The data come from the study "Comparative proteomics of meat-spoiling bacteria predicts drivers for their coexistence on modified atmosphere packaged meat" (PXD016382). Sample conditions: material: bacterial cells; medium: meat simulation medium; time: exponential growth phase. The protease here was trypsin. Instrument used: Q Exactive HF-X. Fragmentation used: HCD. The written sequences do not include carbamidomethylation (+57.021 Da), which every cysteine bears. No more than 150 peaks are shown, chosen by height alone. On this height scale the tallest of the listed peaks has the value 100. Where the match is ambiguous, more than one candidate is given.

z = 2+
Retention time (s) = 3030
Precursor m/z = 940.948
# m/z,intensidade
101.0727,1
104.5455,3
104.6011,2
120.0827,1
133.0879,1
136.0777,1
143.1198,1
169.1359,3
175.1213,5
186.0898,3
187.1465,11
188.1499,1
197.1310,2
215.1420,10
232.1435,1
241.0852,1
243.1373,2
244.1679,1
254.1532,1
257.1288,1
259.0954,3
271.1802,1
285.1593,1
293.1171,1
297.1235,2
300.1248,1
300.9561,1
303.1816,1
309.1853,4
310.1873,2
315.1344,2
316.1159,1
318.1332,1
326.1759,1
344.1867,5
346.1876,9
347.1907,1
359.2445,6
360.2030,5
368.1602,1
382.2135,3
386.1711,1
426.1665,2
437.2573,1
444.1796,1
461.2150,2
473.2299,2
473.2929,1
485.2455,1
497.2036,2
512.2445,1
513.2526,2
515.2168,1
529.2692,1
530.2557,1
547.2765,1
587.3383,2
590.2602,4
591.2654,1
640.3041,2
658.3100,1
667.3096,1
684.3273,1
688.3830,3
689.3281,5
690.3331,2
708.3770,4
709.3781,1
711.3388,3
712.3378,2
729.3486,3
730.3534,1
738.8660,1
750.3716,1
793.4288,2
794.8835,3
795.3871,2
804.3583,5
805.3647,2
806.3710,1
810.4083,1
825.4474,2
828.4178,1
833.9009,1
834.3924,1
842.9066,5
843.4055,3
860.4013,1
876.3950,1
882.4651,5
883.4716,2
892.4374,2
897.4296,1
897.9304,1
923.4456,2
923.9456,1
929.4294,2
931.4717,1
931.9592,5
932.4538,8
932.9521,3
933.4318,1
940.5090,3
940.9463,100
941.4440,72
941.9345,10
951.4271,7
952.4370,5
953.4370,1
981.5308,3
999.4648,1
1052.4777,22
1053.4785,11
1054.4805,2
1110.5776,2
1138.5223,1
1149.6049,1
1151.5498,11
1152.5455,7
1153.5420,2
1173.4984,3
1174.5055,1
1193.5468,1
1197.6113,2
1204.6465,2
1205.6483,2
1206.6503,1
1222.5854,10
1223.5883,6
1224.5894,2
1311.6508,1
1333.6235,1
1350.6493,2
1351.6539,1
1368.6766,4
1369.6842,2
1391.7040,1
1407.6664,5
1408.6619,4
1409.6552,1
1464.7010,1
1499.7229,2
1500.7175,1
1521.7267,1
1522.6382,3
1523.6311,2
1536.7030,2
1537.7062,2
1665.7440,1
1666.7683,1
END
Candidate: TLEEGQAVTFDVEDGNR selected as M+1, good, 90%
Measured neutral mass: 1879.881 Da (M+1 peak)
Assigned peaks:
175.1213 y1
346.1876 y3
461.2150 y4
590.2602 y5
689.3281 y6
804.3583 y7
951.4271 y8
1052.4777 y9
1151.5498 y10
1222.5854 y11
1350.6493 y12
1407.6664 y13
1536.7030 y14
1665.7440 y15
215.1420 b2
344.1867 b3
473.2299 b4
530.2557 b5
658.3100 b6
729.3486 b7
828.4178 b8
1333.6235 y12-NH3
667.3096 y12-NH3++
197.1310 b2-H2O
326.1759 b3-H2O
512.2445 b5-H2O
640.3041 b6-H2O
711.3388 b7-H2O
810.4083 b8-H2O
187.1465 a2
186.0898 GQ internal
241.0852 EE-H2O internal
243.1373 LE internal
257.1288 GQA internal
259.0954 EE internal
297.1235 EGQ-H2O internal
315.1344 EGQ internal
316.1159 EEG internal
386.1711 EGQA internal
444.1796 EEGQ internal
101.0727 immonium Q
120.0827 immonium F
188.1499 a2 iso1
347.1907 y3 iso1
513.2526 b5-H2O iso1
591.2654 y5 iso1
690.3331 y6 iso1
712.3378 b7-H2O iso1
730.3534 b7 iso1
805.3647 y7 iso1
806.3710 y7 iso2
952.4370 y8 iso1
953.4370 y8 iso2
1053.4785 y9 iso1
1054.4805 y9 iso2
1152.5455 y10 iso1
1153.5420 y10 iso2
1223.5883 y11 iso1
1224.5894 y11 iso2
1351.6539 y12 iso1
1408.6619 y13 iso1
1409.6552 y13 iso2
1537.7062 y14 iso1